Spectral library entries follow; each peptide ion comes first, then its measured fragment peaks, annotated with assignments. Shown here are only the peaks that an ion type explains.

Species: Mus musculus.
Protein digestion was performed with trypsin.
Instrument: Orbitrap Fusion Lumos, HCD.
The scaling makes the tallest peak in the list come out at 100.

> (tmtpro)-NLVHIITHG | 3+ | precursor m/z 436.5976
110.071 100 imm H
213.099 14 y2+
305.215 13 tag ion
314.146 8 y3+
339.191 4 y6++
384.739 13 b4++
419.258 29 b1+
427.231 4 y4+
504.347 9 a2+
532.343 24 b2+
631.411 18 b3+
Probability correct: 0.99